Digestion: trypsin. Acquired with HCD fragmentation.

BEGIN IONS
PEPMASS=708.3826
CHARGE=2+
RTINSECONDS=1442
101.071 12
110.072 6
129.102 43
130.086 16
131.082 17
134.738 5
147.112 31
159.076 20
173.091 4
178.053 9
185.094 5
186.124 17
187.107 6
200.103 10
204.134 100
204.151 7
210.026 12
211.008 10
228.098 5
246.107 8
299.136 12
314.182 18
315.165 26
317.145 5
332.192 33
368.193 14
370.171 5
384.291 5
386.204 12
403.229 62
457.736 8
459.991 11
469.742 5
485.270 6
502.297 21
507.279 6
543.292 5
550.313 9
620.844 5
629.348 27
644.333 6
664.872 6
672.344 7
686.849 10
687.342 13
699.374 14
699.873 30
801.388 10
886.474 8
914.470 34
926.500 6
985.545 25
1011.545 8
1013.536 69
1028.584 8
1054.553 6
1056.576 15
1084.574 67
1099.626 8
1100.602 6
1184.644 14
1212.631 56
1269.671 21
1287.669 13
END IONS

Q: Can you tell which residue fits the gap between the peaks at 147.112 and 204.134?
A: Delta = 57.022; match: glycine (G) (residue mass 57.021).

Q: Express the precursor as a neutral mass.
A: 1414.751 Da, obtained as 2 × (m/z − 1.00728).

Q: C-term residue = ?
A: It is lysine (K).

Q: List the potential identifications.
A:
* SASAAQRELVAQGK | almost certain

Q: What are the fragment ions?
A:
m/z 101.07: Q immonium
m/z 129.10: y1-H2O
m/z 130.09: y1-NH3
m/z 131.08: a2
m/z 147.11: y1
m/z 159.08: b2
m/z 186.12: y2-H2O
m/z 187.11: y2-NH3
m/z 200.10: internal AQ
m/z 204.13: y2
m/z 228.10: b3-H2O
m/z 246.11: b3
m/z 299.14: b4-H2O
m/z 314.18: y3-H2O
m/z 315.17: y3-NH3
m/z 317.15: b4
m/z 332.19: y3
m/z 370.17: b5-H2O
m/z 386.20: y4-NH3
m/z 403.23: y4
m/z 457.74: b9 2+
m/z 485.27: y5-NH3
m/z 502.30: y5
m/z 550.31: y10 2+
m/z 629.35: y12 2+
m/z 664.87: y13 2+
m/z 672.34: b7
m/z 699.37: p-H2O 2+
m/z 699.87: p-NH3 2+
m/z 801.39: b8
m/z 886.47: a9
m/z 914.47: b9
m/z 985.55: a10
m/z 1013.54: b10
m/z 1028.58: y9
m/z 1056.58: a11
m/z 1084.57: b11
m/z 1099.63: y10
m/z 1184.64: a12
m/z 1212.63: b12